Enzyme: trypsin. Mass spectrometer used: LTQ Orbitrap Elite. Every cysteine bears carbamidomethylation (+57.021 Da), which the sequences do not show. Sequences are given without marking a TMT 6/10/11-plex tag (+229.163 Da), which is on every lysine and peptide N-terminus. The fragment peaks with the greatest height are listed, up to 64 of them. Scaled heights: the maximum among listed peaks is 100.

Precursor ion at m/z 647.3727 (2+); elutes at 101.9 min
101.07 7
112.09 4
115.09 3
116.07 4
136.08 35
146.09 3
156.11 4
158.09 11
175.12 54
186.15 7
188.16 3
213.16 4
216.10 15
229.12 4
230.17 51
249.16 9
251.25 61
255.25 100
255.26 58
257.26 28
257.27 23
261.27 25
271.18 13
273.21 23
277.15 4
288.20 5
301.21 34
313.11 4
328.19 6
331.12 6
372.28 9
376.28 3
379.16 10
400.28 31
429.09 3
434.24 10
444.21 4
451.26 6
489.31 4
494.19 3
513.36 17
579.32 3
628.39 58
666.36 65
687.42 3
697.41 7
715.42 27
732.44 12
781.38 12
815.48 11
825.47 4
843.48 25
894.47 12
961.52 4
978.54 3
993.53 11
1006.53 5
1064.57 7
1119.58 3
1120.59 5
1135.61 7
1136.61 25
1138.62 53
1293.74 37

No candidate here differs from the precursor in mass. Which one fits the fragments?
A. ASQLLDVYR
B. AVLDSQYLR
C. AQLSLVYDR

The answer is B, AVLDSQYLR. The b and y ion matches total 3 for A, 14 for B and 3 for C.

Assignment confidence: confident, 99%
What each peak is: 101.07 (imm(Q)), 112.09 (imm(R-NH3)), 136.08 (imm(Y)), 158.09 (y1-NH3), 175.12 (y1), 213.16 (int. VL), 216.10 (int. SQ), 229.12 (int. LD), 230.17 (cleaved tag), 249.16 (int. YL-CO), 271.18 (y2-NH3), 273.21 (a1), 277.15 (int. YL), 288.20 (y2), 301.21 (b1), 313.11 (int. DSQ-H2O), 328.19 (int. VLD), 331.12 (int. DSQ), 372.28 (a2), 379.16 (int. SQY), 400.28 (b2), 434.24 (y3-NH3), 444.21 (int. LDSQ), 451.26 (y3), 494.19 (int. DSQY), 513.36 (b3), 579.32 (y4), 628.39 (b4), 666.36 (y5), 687.42 (a5), 697.41 (b5-H2O), 715.42 (b5), 781.38 (y6), 815.48 (a6), 825.47 (b6-H2O), 843.48 (b6), 894.47 (y7), 993.53 (y8), 1293.74 (precursor)